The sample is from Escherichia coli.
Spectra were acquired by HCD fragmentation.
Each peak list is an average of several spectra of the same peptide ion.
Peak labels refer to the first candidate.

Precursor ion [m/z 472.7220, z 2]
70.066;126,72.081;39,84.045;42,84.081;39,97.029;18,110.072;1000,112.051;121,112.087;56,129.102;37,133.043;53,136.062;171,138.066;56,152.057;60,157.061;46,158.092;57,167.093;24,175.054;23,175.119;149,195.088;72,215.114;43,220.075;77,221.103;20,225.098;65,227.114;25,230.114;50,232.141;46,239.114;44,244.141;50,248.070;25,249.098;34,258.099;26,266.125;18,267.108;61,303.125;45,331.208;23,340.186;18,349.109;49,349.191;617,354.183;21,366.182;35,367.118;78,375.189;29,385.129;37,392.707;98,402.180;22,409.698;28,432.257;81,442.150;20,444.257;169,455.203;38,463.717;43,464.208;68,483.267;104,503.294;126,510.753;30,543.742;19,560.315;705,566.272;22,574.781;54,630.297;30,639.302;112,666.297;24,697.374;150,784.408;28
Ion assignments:
72.081  V immonium
110.072  H immonium
112.087  R-NH3 immonium
133.043  a(1)
158.092  y(1)-NH3
167.093  internal-HG-CO
175.119  y(1)
195.088  internal-HG
215.114  y(2)-NH3
220.075  a(2)
225.098  internal-SH
230.114  internal-GAT
232.141  y(2)
248.070  b(2)
266.125  internal-HGA
331.208  y(3)
340.186  y(7)-H2O²⁺
349.191  y(7)²⁺
367.118  b(3)-H2O
385.129  b(3)
392.707  y(8)²⁺
432.257  y(4)
442.150  b(4)
463.717  parent-H2O²⁺
464.208  parent-NH3²⁺
503.294  y(5)
560.315  y(6)
697.374  y(7)
784.408  y(8)
Best candidate: C(cam)SHGATVGR - secure, 99%
Elemental formula: C36H61N15O13S | Intensity explained: 68% | Backbone bonds with an ion: 8 of 8 | Order not fixed by the main ion series: none